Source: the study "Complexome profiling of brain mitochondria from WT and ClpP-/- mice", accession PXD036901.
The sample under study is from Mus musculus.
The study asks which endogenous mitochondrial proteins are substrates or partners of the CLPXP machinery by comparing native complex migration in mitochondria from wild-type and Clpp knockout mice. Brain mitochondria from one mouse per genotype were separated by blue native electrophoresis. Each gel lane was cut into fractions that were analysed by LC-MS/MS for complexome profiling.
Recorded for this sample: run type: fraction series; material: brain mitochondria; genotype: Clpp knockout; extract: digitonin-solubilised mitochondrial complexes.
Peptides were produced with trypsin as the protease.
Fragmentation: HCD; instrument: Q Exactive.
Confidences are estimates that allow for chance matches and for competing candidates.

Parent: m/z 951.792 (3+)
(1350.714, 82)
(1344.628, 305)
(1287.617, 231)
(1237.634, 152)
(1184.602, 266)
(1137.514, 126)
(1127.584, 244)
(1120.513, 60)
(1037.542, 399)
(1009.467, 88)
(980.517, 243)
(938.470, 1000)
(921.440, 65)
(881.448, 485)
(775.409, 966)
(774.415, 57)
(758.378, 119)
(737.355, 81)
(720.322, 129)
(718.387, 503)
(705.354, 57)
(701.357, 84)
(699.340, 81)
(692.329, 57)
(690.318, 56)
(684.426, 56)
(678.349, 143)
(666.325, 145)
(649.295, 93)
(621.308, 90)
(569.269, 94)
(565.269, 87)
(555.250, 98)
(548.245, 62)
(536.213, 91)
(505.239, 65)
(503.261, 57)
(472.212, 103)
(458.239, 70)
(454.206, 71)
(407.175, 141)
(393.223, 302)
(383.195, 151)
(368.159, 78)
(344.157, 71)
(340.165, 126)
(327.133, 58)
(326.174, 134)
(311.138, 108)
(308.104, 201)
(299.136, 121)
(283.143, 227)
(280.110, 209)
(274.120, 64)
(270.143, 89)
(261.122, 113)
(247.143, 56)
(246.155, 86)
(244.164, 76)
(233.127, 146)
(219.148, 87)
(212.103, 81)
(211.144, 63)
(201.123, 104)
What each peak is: y2 = 246.155 | y3 = 393.223 | y4 = 565.269 | y4++ = 283.143 | y5 = 678.349 | y6 = 775.409 | y7 = 938.470 | y8 = 1037.542 | y9 = 1184.602 | y10 = 1344.628 | b2 = 311.138 | b6 = 666.325 | b7 = 737.355 | b11 = 1009.467 | b13 = 1137.514 | y4-NH3 = 548.245 | y6-NH3 = 758.378 | y7-NH3 = 921.440 | b5-NH3 = 536.213 | b6-NH3 = 649.295 | b7-NH3 = 720.322 | b13-NH3 = 1120.513 | internal-SL = 201.123 | internal-PL = 211.144 | internal-FV-CO = 219.148 | internal-YP-CO = 233.127 | internal-FV = 247.143 | internal-YP = 261.122 | internal-LC[Carbamidomethyl] = 274.120 | internal-C[Carbamidomethyl]F-CO = 280.110 | internal-C[Carbamidomethyl]F = 308.104 | internal-C[Carbamidomethyl]FV = 407.175
Call: YFAGNLASGGAAGATSLC[Carbamidomethyl]FVYPLD[Carbamidomethyl]FAR
Conf.: 90%
Modifications: carbamidomethylation on C18 and carbamidomethylation on D24 | Molecular formula: C130H189N33O38S | Monoisotopic mass: 2852.3592 Da | Backbone bonds with an ion: 14 of 26 | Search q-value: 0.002 | Measured neutral mass: 2852.354 Da | Stretches of unproven order: Y1-F2, A3-L6, S8-A11, A12-G13, A14-L17, A26-R27